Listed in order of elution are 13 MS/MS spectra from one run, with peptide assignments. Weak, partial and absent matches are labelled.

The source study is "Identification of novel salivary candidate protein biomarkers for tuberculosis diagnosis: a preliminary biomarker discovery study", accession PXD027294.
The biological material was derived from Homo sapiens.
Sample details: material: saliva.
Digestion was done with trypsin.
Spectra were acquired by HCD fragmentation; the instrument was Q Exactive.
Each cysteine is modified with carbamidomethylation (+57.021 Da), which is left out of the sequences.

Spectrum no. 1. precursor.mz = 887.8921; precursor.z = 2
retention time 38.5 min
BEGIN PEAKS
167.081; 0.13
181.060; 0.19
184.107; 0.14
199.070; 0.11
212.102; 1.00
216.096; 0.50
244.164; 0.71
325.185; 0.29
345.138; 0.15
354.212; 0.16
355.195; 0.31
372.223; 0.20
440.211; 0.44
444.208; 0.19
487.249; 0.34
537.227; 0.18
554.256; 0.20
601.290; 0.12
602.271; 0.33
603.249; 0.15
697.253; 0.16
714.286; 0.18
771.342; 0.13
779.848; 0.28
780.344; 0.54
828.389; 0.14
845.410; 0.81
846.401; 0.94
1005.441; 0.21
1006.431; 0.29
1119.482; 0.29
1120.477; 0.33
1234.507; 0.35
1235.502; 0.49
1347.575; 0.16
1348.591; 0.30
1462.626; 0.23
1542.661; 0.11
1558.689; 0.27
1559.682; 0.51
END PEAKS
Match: SQPNLDN[Deamidated]CPFNDQPK - 0.65; SQPN[Deamidated]LDNCPFNDQPK - 0.25; SQPNLDNCPFN[Deamidated]DQPK - 0.05
The peaks do not settle the modification site.
Protein: Cystatin-D (CST5, P28325)
Explained peaks (first sequence): int(PN-CO) at 184.107 | b2-NH3 at 199.070 | int(PN) at 212.102 | b2 at 216.096 | y2 at 244.164 | int(PNL) at 325.185 | y3-H2O at 354.212 | y3-NH3 at 355.195 | y3 at 372.223 | int(PNLD) at 440.211 | y4 at 487.249 | y5 at 601.290 | y13-H2O^2 at 771.342 | y13^2 at 780.344 | y7-NH3 at 828.389 | y7 at 845.410 | y8 at 1005.441 | y9 at 1120.477 | y10 at 1235.502 | y11 at 1348.591 | y12 at 1462.626 | y13-NH3 at 1542.661 | y13 at 1559.682

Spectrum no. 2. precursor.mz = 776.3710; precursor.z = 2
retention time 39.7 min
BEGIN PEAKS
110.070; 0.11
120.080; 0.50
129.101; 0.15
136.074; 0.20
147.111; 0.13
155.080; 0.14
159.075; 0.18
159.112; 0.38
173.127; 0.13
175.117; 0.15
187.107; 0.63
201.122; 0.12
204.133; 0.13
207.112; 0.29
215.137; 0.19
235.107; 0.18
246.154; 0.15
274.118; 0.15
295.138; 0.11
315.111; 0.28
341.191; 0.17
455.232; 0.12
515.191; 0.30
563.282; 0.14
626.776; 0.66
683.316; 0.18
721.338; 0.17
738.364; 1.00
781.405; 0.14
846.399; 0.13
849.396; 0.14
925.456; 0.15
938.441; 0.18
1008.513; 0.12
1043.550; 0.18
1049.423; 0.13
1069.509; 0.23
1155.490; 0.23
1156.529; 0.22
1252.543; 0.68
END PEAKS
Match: SVLPGCAEPWNHGK - 0.99
Modified residues: only the fixed ones | Bonds covered: 9 of 13 | Protein: Immunoglobulin heavy constant alpha 1 (IGHA1, P01876) | Peptide ends: one end was not made by the enzyme
Explained peaks: Imm-H at 110.070 | y1-H2O at 129.101 | y1 at 147.111 | int(PG) at 155.080 | a2 at 159.112 | b2 at 187.107 | y2 at 204.133 | int(PGC) at 315.111 | y3 at 341.191 | y4 at 455.232 | int(PGCAE) at 515.191 | y11^2 at 626.776 | y12^2 at 683.316 | y6-NH3 at 721.338 | y6 at 738.364 | y7-H2O at 849.396 | y8 at 938.441 | y10 at 1155.490 | y11 at 1252.543

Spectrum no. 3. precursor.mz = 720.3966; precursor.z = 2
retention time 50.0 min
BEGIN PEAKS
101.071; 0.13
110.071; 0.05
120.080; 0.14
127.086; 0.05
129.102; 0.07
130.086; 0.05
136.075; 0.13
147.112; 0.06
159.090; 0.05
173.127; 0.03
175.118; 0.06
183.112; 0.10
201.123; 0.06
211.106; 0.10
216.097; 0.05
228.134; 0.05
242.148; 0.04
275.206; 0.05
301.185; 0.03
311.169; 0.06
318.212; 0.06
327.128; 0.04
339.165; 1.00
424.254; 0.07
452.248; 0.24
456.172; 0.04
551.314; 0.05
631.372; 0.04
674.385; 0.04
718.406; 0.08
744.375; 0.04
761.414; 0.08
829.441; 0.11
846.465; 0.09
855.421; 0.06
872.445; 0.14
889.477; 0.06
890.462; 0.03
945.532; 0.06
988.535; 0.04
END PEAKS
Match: NTNNHNSRILKK as its M+1 isotope - 0.30; GPPSTSLGASRRPR as its M+1 isotope - 0.10
The fragments do not clearly separate these candidates.
Explained peaks (first sequence): Imm-H at 110.071 | y1-H2O at 129.102 | y1-NH3 at 130.086 | y1 at 147.112 | b2 at 216.097 | y2 at 275.206

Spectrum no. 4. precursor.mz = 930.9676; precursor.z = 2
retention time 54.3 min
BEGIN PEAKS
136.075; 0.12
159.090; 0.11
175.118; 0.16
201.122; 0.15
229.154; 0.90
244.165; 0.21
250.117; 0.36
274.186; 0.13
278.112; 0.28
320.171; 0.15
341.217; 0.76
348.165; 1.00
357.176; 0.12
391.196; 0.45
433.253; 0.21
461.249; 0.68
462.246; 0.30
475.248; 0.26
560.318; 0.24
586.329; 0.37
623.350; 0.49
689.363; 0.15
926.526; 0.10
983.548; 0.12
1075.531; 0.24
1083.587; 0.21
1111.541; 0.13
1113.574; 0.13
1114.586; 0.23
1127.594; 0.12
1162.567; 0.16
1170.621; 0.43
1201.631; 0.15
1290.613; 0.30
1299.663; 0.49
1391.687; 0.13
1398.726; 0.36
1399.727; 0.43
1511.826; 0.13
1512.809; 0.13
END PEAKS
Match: unknown

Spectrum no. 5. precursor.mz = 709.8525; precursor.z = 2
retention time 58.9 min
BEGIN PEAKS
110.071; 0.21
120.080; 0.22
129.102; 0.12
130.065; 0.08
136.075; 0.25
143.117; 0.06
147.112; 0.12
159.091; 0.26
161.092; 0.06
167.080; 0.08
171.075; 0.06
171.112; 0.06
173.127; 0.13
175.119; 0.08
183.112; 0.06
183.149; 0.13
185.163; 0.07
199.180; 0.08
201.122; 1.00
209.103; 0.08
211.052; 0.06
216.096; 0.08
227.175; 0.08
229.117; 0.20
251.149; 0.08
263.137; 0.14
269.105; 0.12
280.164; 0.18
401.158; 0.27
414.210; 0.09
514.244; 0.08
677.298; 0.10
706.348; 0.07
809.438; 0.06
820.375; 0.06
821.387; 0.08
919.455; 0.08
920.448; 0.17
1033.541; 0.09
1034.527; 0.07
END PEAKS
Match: CP[Oxidation]LLVDSEGWVK - 0.35
Explained peaks: y1-H2O at 129.102 | y1 at 147.112 | Imm-W at 159.091 | y7 at 820.375 | y8 at 919.455

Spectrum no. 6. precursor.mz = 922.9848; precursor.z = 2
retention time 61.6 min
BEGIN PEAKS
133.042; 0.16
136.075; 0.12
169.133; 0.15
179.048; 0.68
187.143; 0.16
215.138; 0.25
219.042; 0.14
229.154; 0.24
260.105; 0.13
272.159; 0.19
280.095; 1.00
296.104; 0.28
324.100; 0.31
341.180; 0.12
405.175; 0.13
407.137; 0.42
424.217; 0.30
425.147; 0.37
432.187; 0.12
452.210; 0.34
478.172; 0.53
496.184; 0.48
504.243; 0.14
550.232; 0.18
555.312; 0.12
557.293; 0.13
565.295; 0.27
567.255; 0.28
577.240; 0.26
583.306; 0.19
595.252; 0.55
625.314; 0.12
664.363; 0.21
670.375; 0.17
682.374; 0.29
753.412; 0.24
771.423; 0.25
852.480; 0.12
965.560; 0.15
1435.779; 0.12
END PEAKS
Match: ESGPVLVKPTETLTLTC - 0.85
Modified residues: only the fixed ones | Bonds covered: 4 of 16 | Protein: Immunoglobulin heavy variable 2-26 (IGHV2-26, A0A0B4J1V2) | Peptide ends: one end was not made by the enzyme
Explained peaks: Imm-C(cam) at 133.042 | y1 at 179.048 | y2 at 280.095 | int(SGPV) at 341.180 | b5-H2O at 452.210 | a6 at 555.312 | b6-H2O at 565.295 | b6 at 583.306 | b7-H2O at 664.363 | b7 at 682.374 | b14-NH3 at 1435.779

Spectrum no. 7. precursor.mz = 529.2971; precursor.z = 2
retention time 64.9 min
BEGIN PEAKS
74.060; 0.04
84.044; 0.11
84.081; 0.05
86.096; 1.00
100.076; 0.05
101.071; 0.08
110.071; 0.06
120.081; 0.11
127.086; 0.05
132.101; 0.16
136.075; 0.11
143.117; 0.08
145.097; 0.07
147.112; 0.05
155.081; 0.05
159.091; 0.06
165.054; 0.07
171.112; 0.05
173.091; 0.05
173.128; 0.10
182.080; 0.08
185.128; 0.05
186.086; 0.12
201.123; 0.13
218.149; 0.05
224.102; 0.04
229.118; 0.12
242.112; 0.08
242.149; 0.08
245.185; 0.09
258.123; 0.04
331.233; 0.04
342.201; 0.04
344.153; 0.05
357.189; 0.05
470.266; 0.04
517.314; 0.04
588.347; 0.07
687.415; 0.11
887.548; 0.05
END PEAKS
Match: LDIQGTGQLL - 0.75
Explained peaks: Imm-T at 74.060 | Imm-Q-NH3 at 84.044 | Imm-L/I at 86.096 | Imm-Q at 101.071 | y1 at 132.101 | int(QG) at 186.086 | a2 at 201.123 | b2 at 229.118 | int(IQ) at 242.149 | y2 at 245.185 | b3 at 342.201 | int(QGTG) at 344.153

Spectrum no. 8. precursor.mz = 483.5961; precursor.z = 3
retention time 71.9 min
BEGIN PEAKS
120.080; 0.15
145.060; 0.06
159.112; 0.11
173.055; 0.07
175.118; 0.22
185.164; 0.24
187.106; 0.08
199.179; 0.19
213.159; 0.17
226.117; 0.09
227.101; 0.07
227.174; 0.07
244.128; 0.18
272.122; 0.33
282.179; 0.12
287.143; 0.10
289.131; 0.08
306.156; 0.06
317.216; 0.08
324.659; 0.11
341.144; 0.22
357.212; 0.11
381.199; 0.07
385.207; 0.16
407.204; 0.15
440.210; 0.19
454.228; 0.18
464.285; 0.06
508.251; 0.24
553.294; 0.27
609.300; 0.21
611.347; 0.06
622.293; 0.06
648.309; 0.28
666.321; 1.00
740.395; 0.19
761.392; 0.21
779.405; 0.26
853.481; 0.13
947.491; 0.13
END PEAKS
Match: N[Deamidated]GVLVSVLGTTTMR - 0.98
Modified residues: deamidation on N1 | Bonds covered: 10 of 13 | Protein: Mucin-5B (MUC5B, Q9HC84)
Explained peaks: a2 at 145.060 | int(VS-CO) at 159.112 | b2 at 173.055 | y1 at 175.118 | int(VL-CO) at 185.164 | int(VS) at 187.106 | int(VL) at 213.159 | a3 at 244.128 | b3 at 272.122 | y2-NH3 at 289.131 | y2 at 306.156 | y6-H2O^2 at 324.659 | a4 at 357.212 | y7-H2O^2 at 381.199 | b4 at 385.207 | y3 at 407.204 | y4 at 508.251 | b6-H2O at 553.294 | y5 at 609.300 | y6-H2O at 648.309 | y6 at 666.321 | y7-H2O at 761.392 | y7 at 779.405 | y9-H2O at 947.491

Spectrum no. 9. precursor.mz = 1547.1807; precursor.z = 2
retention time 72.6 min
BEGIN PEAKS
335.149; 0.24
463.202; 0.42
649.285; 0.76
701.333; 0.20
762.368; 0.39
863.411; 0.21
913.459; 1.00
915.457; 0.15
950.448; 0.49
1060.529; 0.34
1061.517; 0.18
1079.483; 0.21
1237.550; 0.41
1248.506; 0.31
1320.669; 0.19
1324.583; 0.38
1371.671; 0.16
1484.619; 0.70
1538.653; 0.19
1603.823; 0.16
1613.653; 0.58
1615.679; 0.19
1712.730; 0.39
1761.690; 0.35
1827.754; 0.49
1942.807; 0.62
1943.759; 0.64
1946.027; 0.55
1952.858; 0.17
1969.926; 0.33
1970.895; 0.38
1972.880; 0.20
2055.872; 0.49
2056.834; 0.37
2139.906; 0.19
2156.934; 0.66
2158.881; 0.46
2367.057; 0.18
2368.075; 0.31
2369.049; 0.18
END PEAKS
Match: AYFGSGSGPITLDDVECSGTESTLWQCR - 0.99
Modified residues: only the fixed ones | Bonds covered: 17 of 27 | Protein: Scavenger receptor cysteine-rich domain-containing protein DMBT1 (DMBT1, Q9UGM3) | Peptide ends: one end was not made by the enzyme
Explained peaks: y2 at 335.149 | y3 at 463.202 | y4 at 649.285 | y5 at 762.368 | y6 at 863.411 | y7 at 950.448 | y8 at 1079.483 | y10 at 1237.550 | y11 at 1324.583 | y12 at 1484.619 | precursor-NH3^2 at 1538.653 | y13 at 1613.653 | y14 at 1712.730 | y15 at 1827.754 | y16 at 1942.807 | y17 at 2055.872 | y18-NH3 at 2139.906 | y18 at 2156.934 | y20 at 2367.057 | y20+i at 2368.075

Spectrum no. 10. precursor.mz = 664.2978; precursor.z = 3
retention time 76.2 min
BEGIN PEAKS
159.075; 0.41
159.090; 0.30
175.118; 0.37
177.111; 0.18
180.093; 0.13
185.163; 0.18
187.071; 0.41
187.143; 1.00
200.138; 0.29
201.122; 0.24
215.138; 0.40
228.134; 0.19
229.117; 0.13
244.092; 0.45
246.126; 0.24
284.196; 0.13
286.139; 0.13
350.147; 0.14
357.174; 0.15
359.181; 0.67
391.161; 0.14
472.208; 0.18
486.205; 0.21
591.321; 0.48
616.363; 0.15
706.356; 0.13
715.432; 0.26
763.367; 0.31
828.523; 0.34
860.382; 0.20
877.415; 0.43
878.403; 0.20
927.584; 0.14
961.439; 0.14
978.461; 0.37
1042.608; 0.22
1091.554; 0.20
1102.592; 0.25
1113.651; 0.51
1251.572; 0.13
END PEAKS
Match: DAGFYWCLTNGDTLW[Oxidation]R - 0.70
Explained peaks: a2 at 159.075 | Imm-W at 159.090 | y1 at 175.118 | b2 at 187.071 | int(LT-CO) at 187.143 | int(LT) at 215.138 | b3 at 244.092 | int(YW) at 350.147 | y2-H2O at 359.181 | b4 at 391.161 | y4 at 591.321 | y5 at 706.356 | y6 at 763.367 | y7-NH3 at 860.382 | y7 at 877.415 | y8-NH3 at 961.439 | y8 at 978.461 | y9 at 1091.554 | y10 at 1251.572

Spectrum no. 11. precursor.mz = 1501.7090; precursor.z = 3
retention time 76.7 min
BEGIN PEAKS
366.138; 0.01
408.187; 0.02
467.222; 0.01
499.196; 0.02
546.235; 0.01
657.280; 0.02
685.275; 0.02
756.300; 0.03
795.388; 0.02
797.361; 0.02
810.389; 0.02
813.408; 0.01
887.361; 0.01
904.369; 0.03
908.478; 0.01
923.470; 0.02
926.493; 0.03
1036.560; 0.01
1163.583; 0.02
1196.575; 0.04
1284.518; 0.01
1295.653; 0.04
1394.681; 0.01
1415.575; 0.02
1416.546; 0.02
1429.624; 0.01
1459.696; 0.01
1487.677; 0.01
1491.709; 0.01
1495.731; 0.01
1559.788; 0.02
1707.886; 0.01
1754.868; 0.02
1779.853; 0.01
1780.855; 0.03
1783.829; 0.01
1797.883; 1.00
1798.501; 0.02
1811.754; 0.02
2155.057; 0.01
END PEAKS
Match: LKECCEKPLLEKSHCIAEVENDEMPADLPSLAADFVESK as its M+1 isotope - 0.55; LKECCEKPLLEKSHCIAEVEN[Deamidated]DEMPADLPSLAADFVESK - 0.05
The extra dalton could be deamidation or an isotope peak.
Explained peaks (first sequence): y7 at 795.388 | y11 at 1163.583 | y27^2 at 1487.677 | precursor-NH3^3 at 1495.731 | y15 at 1559.788

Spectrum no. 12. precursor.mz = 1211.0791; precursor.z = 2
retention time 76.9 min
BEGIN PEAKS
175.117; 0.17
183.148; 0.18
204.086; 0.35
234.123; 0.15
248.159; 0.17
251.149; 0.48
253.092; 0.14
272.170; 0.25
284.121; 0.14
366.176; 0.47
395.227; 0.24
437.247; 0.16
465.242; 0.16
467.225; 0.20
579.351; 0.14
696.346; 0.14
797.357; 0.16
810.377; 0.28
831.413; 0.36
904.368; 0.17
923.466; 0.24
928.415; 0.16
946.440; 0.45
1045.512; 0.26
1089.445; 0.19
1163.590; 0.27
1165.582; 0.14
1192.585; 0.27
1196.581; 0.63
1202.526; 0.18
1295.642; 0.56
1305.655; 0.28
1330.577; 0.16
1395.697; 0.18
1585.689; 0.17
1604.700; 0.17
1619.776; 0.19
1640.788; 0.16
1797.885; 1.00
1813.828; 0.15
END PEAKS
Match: LHDVNSDGFLDEQ[Deamidated]ELEALFTK - 0.65; LHDVNSDGFLDEQELEALFTK as its M+1 isotope - 0.15; LHDVN[Deamidated]SDGFLDEQELEALFTK - 0.05
Protein: Nucleobindin-2 (NUCB2, P80303)
Explained peaks (first sequence): y2 at 248.159 | b2 at 251.149 | b3 at 366.176 | y3 at 395.227 | a4 at 437.247 | b4 at 465.242 | y5 at 579.351 | y14 at 1640.788

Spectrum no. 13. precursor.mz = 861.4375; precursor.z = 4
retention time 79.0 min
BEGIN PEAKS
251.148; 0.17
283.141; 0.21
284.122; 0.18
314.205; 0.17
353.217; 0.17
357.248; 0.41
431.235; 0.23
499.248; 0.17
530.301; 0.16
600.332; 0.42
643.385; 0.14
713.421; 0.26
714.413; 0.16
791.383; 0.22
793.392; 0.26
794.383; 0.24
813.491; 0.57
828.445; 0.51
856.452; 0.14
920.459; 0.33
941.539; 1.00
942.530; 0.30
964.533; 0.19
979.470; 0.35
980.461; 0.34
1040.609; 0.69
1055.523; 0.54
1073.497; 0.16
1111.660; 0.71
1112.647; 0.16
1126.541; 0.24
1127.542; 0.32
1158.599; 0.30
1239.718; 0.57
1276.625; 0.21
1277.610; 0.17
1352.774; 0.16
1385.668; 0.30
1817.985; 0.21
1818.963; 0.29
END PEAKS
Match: LHNLNSN[Deamidated]WFPEGSKPFIYQEVIDLGGEPIK - 0.35; LHNLN[Deamidated]SNWFPEGSKPFIYQEVIDLGGEPIK - 0.25; LHN[Deamidated]LNSNWFPEGSKPFIYQEVIDLGGEPIK - 0.20
The peaks do not settle the modification site.
Explained peaks (first sequence): b2 at 251.148 | y3 at 357.248 | y6 at 600.332 | y7 at 713.421 | b7 at 794.383 | y8 at 828.445 | y9 at 941.539 | y17-H2O^2 at 964.533 | b8 at 980.461 | y10 at 1040.609 | b9 at 1127.542 | y21^2 at 1158.599 | y16 at 1817.985